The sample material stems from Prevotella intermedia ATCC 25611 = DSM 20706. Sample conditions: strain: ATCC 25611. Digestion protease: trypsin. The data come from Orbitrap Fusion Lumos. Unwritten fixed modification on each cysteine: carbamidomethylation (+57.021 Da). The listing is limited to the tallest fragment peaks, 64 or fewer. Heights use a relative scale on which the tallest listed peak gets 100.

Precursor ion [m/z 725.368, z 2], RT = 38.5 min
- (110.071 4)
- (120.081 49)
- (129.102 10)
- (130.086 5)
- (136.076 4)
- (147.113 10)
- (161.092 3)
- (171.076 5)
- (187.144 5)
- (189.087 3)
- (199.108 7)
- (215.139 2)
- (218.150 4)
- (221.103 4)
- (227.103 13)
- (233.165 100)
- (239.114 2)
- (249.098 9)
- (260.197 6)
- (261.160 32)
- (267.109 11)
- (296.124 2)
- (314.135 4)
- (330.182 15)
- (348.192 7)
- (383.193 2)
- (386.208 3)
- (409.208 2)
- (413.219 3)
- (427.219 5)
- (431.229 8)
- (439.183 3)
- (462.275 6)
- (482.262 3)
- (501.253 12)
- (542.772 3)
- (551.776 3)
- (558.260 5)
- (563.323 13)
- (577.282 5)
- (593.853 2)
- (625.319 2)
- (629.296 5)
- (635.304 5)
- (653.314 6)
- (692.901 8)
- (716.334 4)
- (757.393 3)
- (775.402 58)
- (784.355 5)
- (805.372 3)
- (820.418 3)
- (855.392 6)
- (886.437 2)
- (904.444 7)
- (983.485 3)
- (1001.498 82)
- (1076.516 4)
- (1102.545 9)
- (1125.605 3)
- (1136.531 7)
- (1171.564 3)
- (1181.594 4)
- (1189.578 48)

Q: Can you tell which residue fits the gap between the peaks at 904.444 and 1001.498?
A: Between the peaks lies a gap of 97.054, matching proline (P), for which the residue mass is 97.053.

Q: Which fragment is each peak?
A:
m/z 120.081: F immonium
m/z 129.102: y1-H2O
m/z 130.086: y1-NH3
m/z 147.113: y1
m/z 161.092: int. ST-CO
m/z 171.076: int. ST-H2O
m/z 187.144: int. TL-CO
m/z 189.087: int. ST
m/z 199.108: int. TP
m/z 215.139: int. TL
m/z 218.150: y2
m/z 227.103: int. PE
m/z 233.165: a2
m/z 261.160: b2
m/z 296.124: int. PDT-H2O
m/z 314.135: int. PDT
m/z 330.182: b3-H2O
m/z 348.192: b3
m/z 427.219: int. PDTL
m/z 431.229: b4-H2O
m/z 439.183: int. PEPD
m/z 462.275: y4
m/z 501.253: y9^2+
m/z 542.772: y10-H2O^2+
m/z 551.776: y10^2+
m/z 558.260: int. PDTLM
m/z 563.323: y5
m/z 629.296: int. PDTLMA
m/z 653.314: int. PEPDTL
m/z 757.393: y7-H2O
m/z 775.402: y7
m/z 886.437: y8-H2O
m/z 904.444: y8
m/z 983.485: y9-H2O
m/z 1001.498: y9
m/z 1102.545: y10
m/z 1171.564: y11-H2O
m/z 1189.578: y11

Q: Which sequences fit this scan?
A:
#1 FISTPEPDTLMAK - secure

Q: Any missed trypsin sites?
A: No.

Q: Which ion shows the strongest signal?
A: The annotation at m/z 233.165 is a2, which stands for the first 2 residues (FI), charge 1+, minus CO.

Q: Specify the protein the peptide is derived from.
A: Competence protein ComA (CTM46_08700, A0A0H5B5Q3), residues 24 to 36; number of other genes with the same peptide: 4.